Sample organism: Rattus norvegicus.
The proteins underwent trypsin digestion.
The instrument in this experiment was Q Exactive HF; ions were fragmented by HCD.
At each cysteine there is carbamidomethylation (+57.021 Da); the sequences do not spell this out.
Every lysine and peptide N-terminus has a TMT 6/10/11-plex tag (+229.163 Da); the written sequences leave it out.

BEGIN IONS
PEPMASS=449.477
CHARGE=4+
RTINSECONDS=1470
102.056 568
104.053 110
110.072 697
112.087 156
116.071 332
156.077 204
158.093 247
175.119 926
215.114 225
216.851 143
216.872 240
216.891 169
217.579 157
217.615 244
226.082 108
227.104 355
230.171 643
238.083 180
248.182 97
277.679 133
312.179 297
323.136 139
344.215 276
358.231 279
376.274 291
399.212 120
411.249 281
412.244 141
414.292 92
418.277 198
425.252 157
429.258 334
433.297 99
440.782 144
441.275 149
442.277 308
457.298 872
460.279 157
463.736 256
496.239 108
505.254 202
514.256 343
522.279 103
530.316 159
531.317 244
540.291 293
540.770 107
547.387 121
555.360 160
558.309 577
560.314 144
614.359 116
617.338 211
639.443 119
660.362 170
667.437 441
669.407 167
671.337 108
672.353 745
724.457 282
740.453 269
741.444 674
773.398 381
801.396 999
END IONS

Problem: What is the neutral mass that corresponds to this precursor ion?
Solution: By the relation M = (m/z − 1.00728) × 4, M is 1793.879 Da.

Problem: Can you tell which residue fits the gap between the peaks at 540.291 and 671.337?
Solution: A difference of 131.046 is observed; it matches methionine (M), residue mass 131.040.

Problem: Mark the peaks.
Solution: 102.056 immonium E; 104.053 immonium M; 110.072 immonium H; 112.087 immonium R-NH3; 158.093 y1-NH3; 175.119 y1; 230.171 whole tag; 312.179 y2; 399.212 b5++; 411.249 y3; 414.292 b2; 463.736 b6++; 505.254 b7-H2O++; 514.256 b7++; 522.279 y4-H2O; 540.291 y4; 660.362 b4; 671.337 y5

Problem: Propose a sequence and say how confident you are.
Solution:
  LAMDHETPMEVHR (99%)